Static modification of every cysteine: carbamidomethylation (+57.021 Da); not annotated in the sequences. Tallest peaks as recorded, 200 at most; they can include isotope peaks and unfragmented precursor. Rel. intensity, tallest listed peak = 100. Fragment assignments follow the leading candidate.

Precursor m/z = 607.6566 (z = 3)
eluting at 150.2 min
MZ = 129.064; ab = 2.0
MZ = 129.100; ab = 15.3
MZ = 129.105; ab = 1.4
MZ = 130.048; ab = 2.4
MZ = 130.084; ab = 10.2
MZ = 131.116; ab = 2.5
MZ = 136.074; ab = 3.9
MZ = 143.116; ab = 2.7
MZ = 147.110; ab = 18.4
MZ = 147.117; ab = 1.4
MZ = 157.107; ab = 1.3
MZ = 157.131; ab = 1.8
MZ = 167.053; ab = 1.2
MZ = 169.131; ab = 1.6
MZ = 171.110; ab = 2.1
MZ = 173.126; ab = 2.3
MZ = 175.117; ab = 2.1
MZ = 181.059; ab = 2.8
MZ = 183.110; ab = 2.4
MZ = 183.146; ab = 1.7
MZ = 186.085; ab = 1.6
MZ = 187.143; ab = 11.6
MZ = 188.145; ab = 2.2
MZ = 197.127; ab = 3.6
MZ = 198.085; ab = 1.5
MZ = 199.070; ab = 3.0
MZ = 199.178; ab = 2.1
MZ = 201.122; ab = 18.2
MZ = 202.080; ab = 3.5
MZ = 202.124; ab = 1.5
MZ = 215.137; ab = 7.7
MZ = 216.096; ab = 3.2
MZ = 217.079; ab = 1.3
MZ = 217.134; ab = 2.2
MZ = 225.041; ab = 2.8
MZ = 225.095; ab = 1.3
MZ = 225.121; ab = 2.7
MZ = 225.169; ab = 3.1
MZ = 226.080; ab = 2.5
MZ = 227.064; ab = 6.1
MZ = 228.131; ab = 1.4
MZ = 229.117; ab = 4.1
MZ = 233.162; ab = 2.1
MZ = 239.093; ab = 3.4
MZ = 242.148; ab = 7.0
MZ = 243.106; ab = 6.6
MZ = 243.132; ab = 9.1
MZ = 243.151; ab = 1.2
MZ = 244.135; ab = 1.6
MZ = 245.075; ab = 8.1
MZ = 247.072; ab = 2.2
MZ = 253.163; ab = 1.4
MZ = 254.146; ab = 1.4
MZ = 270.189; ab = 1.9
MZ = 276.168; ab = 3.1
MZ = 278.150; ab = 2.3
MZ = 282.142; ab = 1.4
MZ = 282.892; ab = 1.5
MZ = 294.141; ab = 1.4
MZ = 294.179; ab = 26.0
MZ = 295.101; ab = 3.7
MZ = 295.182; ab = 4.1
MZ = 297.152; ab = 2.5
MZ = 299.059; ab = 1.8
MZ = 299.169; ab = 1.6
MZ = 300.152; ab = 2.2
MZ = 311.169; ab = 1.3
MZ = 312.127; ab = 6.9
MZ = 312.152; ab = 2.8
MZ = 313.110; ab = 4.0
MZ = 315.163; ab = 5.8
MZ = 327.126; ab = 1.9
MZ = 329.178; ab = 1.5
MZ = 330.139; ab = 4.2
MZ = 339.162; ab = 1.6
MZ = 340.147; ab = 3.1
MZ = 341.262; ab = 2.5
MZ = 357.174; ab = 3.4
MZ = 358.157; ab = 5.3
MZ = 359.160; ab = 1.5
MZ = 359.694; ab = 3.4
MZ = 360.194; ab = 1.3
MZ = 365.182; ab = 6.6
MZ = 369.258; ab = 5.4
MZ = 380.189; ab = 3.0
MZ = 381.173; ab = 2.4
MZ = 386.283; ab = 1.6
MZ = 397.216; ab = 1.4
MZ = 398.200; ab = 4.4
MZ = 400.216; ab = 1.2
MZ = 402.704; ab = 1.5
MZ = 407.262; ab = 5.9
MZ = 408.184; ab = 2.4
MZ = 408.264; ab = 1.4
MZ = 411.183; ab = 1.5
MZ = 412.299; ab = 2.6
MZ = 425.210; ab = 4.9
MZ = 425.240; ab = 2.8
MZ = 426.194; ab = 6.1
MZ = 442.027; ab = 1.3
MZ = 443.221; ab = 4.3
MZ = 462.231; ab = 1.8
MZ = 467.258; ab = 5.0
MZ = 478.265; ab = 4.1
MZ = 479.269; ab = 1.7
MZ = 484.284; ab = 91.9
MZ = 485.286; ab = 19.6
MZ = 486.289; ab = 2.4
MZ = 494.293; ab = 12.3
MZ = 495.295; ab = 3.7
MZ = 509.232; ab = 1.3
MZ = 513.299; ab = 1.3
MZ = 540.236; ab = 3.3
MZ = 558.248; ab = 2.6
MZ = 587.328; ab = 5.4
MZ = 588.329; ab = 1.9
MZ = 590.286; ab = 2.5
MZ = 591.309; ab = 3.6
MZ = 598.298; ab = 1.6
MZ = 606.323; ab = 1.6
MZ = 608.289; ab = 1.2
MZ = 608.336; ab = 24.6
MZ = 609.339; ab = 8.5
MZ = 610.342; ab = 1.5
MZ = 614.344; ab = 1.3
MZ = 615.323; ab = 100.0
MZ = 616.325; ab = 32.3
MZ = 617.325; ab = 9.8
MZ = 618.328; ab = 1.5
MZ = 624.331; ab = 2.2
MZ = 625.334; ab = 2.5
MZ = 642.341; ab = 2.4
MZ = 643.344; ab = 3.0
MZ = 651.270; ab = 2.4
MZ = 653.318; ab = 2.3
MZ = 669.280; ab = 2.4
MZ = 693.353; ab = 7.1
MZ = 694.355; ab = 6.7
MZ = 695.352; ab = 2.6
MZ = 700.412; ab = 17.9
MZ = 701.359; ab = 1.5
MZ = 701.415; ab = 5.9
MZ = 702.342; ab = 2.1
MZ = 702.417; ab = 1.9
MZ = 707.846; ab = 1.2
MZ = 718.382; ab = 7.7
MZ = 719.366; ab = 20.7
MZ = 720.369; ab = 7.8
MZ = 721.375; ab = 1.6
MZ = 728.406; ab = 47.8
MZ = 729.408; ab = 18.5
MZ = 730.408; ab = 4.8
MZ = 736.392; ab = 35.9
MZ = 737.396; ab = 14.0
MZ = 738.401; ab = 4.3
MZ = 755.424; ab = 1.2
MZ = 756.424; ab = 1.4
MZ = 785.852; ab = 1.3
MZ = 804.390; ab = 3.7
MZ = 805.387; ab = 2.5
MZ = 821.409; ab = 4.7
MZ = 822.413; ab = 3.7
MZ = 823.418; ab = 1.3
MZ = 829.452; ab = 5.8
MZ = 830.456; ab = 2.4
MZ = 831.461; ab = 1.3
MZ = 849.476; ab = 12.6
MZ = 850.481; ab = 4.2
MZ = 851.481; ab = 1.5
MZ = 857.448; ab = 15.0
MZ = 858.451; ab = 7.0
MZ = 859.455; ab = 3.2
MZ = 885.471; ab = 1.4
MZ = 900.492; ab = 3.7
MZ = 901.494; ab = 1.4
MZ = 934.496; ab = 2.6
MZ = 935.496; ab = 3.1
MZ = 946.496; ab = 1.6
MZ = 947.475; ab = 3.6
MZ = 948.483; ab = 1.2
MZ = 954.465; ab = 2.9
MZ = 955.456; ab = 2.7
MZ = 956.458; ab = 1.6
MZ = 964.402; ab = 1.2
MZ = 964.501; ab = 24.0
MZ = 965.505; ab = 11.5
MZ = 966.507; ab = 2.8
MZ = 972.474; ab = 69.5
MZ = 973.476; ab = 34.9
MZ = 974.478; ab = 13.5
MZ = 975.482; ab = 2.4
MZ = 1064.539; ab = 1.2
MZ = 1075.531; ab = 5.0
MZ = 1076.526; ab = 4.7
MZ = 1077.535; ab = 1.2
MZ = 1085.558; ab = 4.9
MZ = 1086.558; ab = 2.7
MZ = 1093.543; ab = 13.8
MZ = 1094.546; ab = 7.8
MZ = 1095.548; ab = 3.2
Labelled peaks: 129.100 = y1-H2O, 130.084 = y1-NH3, 147.110 = y1, 173.126 = internal-SL-CO, 183.110 = internal-SL-H2O, 201.122 = internal-SL, 202.080 = internal-NS, 202.124 = internal-SL isotope, 217.079 = internal-ED-CO, 225.121 = internal-LE-H2O, 227.064 = internal-ED-H2O, 229.117 = internal-DI, 242.148 = internal-IQ, 243.106 = internal-QN, 243.132 = internal-LE, 243.151 = internal-IQ isotope, 244.135 = internal-LE isotope, 245.075 = internal-ED, 247.072 = internal-DM, 253.163 = b2-NH3, 270.189 = b2, 276.168 = y2-H2O, 294.179 = y2, 295.182 = y2 isotope, 297.152 = internal-NSL-H2O, 312.127 = internal-QNS-H2O, 315.163 = internal-NSL, 330.139 = internal-QNS, 340.147 = internal-LED-H2O, 341.262 = a3, 357.174 = internal-DIQ, 358.157 = internal-LED, 359.160 = internal-LED isotope, 359.694 = y6-H2O 2+, 360.194 = y6-H2O 2+ isotope, 369.258 = b3, 407.262 = y3, 408.264 = y3 isotope, 425.240 = y7 2+, 443.221 = internal-IQNS, 462.231 = internal-NSLF, 467.258 = b4-NH3, 484.284 = b4, 485.286 = b4 isotope, 486.289 = b4 2nd isotope, 494.293 = y4, 495.295 = y4 isotope, 587.328 = a5, 588.329 = a5 isotope, 591.309 = y5-NH3, 598.298 = b5-NH3, 615.323 = b5, 616.325 = b5 isotope, 617.325 = b5 2nd isotope, 618.328 = b5 3rd isotope, 700.412 = a6, 701.415 = a6 isotope, 702.417 = a6 2nd isotope, 707.846 = b12 2+, 718.382 = y6-H2O, 719.366 = y6-NH3, 720.369 = y6-NH3 isotope, 721.375 = y6-NH3 2nd isotope, 728.406 = b6, 729.408 = b6 isotope, 730.408 = b6 2nd isotope, 736.392 = y6, 737.396 = y6 isotope, 738.401 = y6 2nd isotope, 829.452 = a7, 830.456 = a7 isotope, 831.461 = a7 2nd isotope, 849.476 = y7, 850.481 = y7 isotope, 851.481 = y7 2nd isotope, 857.448 = b7, 858.451 = b7 isotope, 859.455 = b7 2nd isotope, 946.496 = y8-H2O, 947.475 = y8-NH3, 948.483 = y8-NH3 isotope, 954.465 = b8-H2O, 955.456 = b8-NH3, 956.458 = b8-NH3 isotope, 964.501 = y8, 965.505 = y8 isotope, 966.507 = y8 2nd isotope, 972.474 = b8, 973.476 = b8 isotope, 974.478 = b8 2nd isotope, 975.482 = b8 3rd isotope, 1075.531 = y9-H2O, 1076.526 = y9-H2O isotope, 1077.535 = y9-H2O 2nd isotope, 1085.558 = b9, 1086.558 = b9 isotope, 1093.543 = y9, 1094.546 = y9 isotope, 1095.548 = y9 2nd isotope
Call: RLVDMLEDIQNSLFK 99%
PTMs: none | Error: -1.2 ppm | Share of listed intensity explained: 77% | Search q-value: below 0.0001 | From protein: Bifunctional glutamate/proline--tRNA ligase (EPRS1, A0A671YUF6) | Order not shown by the fragments: R1-L2, Q10-N11
Likely co-fragmented peptide: TLQGLEIELQSQLSMK, charge 3, m/z 606.66; its peaks: 215.137 = b2, 278.150 = y2, 365.182 = y3, 400.216 = b4, 478.265 = y4, 513.299 = b5, 606.323 = y5, 642.341 = b6, 693.353 = y6, 755.424 = b7, 821.409 = y7, 934.496 = y8

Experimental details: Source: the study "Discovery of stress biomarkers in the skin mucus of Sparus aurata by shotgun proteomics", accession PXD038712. Sample origin: Sparus aurata. Sample details: material: skin mucus; treatment: repeated net-handling. The protein sample was treated with trypsin for digestion. Spectra from Q Exactive.